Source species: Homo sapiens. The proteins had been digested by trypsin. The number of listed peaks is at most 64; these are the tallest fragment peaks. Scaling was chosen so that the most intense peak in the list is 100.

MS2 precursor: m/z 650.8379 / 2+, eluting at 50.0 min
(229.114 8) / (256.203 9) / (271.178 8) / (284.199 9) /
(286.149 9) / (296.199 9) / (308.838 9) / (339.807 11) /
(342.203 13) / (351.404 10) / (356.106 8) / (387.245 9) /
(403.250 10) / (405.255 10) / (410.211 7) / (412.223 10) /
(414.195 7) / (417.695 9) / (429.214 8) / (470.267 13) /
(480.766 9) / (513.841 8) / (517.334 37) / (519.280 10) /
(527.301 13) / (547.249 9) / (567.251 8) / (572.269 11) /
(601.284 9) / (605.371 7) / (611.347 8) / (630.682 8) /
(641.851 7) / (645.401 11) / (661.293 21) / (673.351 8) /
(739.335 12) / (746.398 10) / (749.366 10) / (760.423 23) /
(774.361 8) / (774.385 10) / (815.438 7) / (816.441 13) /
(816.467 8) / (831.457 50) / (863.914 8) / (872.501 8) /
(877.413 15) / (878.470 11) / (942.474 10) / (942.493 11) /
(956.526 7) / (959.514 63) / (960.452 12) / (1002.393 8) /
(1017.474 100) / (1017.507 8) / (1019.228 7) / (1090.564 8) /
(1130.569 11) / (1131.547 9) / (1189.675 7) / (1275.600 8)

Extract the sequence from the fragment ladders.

The precursor's neutral mass is 1299.661 Da, given m/z 650.8379 and charge 2+.

y-ion ladder, read starting at the C-terminus, from H2O plus a proton (19.018):
y 547.249: +528.231 = a gap (residues unknown)
y 661.293: +114.044 = N
y 774.385: +113.092 = L/I
y 960.452: +186.067 = W
y 1017.474: +57.022 = G
y 1130.569: +113.095 = L/I
From the last y ion to the intact peptide (MH+): 170.10 = L/I with the terminal +57.02

Reading the b ions from the N-terminus, with a proton (1.007) as the start:
b 284.199: +283.192 = a gap (residues unknown)
b 527.301: +243.102 = a gap, perhaps D + K, or D + Q, or E + N, or G + W

These singly charged ions give only part of the sequence: (cam)-LLGWLN[528.231 Da]. L is written for L/I.

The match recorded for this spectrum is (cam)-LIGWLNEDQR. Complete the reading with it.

528.231 = EDQR (calculated 528.229)
Calculated mass 1299.657 Da; observed 1299.661 Da.

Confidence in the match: probable
Marked peaks:
y_8	1017.474
y_5	661.293
b_4	527.301
y_7	960.452
y_9	1130.569
y_6	774.385
a_2	256.203
b_2	284.199
y_2-NH3	286.149
y_4	547.249